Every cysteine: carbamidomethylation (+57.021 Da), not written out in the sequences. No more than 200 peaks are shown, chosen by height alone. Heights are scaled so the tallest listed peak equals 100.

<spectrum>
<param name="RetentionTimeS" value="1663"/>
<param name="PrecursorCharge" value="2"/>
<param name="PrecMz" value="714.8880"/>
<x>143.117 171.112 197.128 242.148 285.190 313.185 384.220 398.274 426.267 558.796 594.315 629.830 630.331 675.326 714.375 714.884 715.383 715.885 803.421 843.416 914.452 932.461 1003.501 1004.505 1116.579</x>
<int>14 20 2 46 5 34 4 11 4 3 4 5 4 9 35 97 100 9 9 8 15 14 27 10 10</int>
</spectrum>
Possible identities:
1. IQALAEETAQNLK	high
Modified residues: none | Elemental formula: C61H105N17O22 | Mass error: -0.4 ppm | Bonds covered: 5 of 12 | From protein: Exocyst complex component 8 (EXOC8, Q8IYI6) | Position in protein: 48-60 | Observed mass: 1427.761 Da | Stretches of unproven order: I1-Q2, E7-K13
Peak annotations: 803.421 y7, 932.461 y8, 1003.501 y9, 1116.579 y10, 558.796 y10^2, 594.315 y11^2, 242.148 b2, 313.185 b3, 426.267 b4, 914.452 y8-H2O, 285.190 a3, 398.274 a4, 714.884 p^2, 384.220 internal QALA, 715.383 p^2 13C, 715.885 p^2 13C2, 1004.505 y9 13C

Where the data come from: The specimen is from Homo sapiens. The sample: material: dental calculus (archaeological); extract: SP3 protein extraction, trypsin digest. Proteolysis: trypsin. Note that the instrument was Q Exactive.